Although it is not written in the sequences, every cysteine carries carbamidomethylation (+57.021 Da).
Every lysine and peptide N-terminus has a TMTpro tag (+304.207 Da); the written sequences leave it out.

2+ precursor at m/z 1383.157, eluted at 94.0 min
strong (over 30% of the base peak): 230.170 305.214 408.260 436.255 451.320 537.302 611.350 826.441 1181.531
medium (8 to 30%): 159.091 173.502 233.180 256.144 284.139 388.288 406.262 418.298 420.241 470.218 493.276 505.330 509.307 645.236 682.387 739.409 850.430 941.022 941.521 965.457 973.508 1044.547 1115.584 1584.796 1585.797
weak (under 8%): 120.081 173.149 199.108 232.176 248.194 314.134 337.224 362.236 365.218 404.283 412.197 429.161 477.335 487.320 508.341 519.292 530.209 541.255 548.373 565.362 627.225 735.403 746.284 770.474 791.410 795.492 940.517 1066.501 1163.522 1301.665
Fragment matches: 451.320 (y(1)), 611.350 (y(2)), 682.387 (y(3)), 739.409 (y(4)), 826.441 (y(5)), 973.508 (y(6)), 1044.547 (y(7)), 1115.584 (y(8)), 1301.665 (y(9)), 1584.796 (y(11)), 436.255 (b(1)), 537.302 (b(2)), 735.403 (b(4)), 850.430 (b(5)), 965.457 (b(6)), 1066.501 (b(7)), 1181.531 (b(8)), 519.292 (b(2)-H2O), 1163.522 (b(8)-H2O), 408.260 (a(1)), 509.307 (a(2)), 199.108 (TP internal), 256.144 (PW-CO internal), 284.139 (PW internal), 314.134 (PTD internal), 429.161 (PTDD internal), 470.218 (PWW internal), 530.209 (PTDDT internal), 541.255 (PWWA internal), 645.236 (PTDDTD internal), 120.081 (Imm-F), 159.091 (Imm-W), 305.214 (cleaved tag), 1585.797 (y(11)+i)
ID: MTPTDDTDPWWAAFSGACK, 0.99
Modified residues: only the fixed ones | Molecular formula: C111[13C]14H183N25[15N]4O37S2 | Explained intensity: 70% | Cleavages seen: 16 of 18 | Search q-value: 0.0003 | Observed mass: 2764.299 Da

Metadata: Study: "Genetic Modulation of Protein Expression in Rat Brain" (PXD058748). Sample origin: Rattus norvegicus. Conditions of this sample: material: whole brain. Proteins were cut into peptides with trypsin. The fragmentation method was HCD, and the measurements were made on Orbitrap Fusion.